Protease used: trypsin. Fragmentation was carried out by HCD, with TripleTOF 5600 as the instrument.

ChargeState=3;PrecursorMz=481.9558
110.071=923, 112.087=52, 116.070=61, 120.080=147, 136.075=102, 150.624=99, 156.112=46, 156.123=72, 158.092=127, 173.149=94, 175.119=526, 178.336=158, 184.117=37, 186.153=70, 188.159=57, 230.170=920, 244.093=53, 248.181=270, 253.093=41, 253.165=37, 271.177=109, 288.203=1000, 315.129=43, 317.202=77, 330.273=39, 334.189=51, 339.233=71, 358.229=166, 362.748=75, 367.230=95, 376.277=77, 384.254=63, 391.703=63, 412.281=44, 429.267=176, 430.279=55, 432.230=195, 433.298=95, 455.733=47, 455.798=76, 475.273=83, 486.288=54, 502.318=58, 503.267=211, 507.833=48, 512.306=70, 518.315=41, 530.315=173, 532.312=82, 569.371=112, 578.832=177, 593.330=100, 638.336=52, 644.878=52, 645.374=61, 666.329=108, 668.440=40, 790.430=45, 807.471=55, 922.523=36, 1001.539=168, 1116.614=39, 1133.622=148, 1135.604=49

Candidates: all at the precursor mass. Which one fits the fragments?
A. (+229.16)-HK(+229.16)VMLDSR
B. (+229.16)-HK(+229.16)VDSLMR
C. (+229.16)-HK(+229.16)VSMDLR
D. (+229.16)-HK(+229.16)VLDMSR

Option: C; peptide: (+229.16)-HK(+229.16)VSMDLR. The matched b and y ions number 5 for A, 5 for B, 8 for C and 5 for D.

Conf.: confident
Peak assignments: 288.20 is y2+, 110.07 is imm(H), 230.17 is cleaved tag, 175.12 is y1+, 578.83 is b6++, 530.32 is y7-H2O++, 158.09 is y1-NH3+, 271.18 is y2-NH3+, 367.23 is b1+, 455.80 is b4++, 362.75 is b2++, 339.23 is a1+, 112.09 is imm(R-NH3), 412.28 is b3++, 184.12 is b1++